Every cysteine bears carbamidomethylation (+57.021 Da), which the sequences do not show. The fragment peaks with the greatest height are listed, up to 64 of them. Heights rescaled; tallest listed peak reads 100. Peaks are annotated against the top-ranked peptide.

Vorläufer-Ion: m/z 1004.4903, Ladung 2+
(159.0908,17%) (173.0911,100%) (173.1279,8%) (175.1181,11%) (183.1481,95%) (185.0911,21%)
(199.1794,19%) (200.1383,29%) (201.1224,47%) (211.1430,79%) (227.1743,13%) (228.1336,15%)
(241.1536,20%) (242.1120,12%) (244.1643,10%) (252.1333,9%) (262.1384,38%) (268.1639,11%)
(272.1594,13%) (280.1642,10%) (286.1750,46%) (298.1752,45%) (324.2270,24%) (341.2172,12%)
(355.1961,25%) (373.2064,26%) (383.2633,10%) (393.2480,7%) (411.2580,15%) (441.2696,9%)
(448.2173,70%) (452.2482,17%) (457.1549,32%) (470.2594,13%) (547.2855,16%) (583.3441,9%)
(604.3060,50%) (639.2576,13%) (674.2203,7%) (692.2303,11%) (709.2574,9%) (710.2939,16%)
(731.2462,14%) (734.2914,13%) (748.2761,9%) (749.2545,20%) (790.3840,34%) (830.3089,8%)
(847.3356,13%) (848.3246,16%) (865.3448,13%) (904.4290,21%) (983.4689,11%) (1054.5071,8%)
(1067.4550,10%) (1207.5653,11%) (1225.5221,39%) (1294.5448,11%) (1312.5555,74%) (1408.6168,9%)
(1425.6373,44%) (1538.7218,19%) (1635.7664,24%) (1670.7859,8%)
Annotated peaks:
mz,ion
159.0908,immonium W
173.0911,b2
173.1279,int LS-28
183.1481,int PI-28
185.0911,int SP
199.1794,int II-28
201.1224,int LS
211.1430,int PI
227.1743,int II
262.1384,y2
268.1639,b3-18
272.1594,int ALS
280.1642,int LSP-18
286.1750,b3
298.1752,int LSP
324.2270,int PII
355.1961,b4-18
373.2064,b4
411.2580,int LSPI
448.2173,y3
452.2482,b5-18
470.2594,b5
547.2855,y4
583.3441,b6
604.3060,y5
790.3840,y6
904.4290,y7
1067.4550,y8
1225.5221,y10
1294.5448,y11-18
1312.5555,y11
1408.6168,y12-17
1425.6373,y12
1538.7218,y13
1635.7664,y14
Peptide call: TALSPIISGTM[+31.9898]NWGVWDK
Reliability: highly likely, 90%
Mods: dioxidation on M11 | Chemical formula: C90H138N22O28S | Monoisotopic mass: 2006.9772 Da | Precursor error: -5.5 ppm | Bond coverage: 14 of 17 | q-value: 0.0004 | From protein: Aldo/keto reductase (Fjoh_0714, A5FM22) | Residues: 4-21 | Taxon: Flavobacterium johnsoniae | Observed mass: 2006.966 Da | Order not shown by the fragments: T1-A2, G9-T10, D17-K18

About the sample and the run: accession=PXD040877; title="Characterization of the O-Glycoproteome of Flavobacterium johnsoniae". The sample was obtained from Flavobacterium johnsoniae UW101. Cleaved with trypsin. Measured on Orbitrap Fusion Lumos.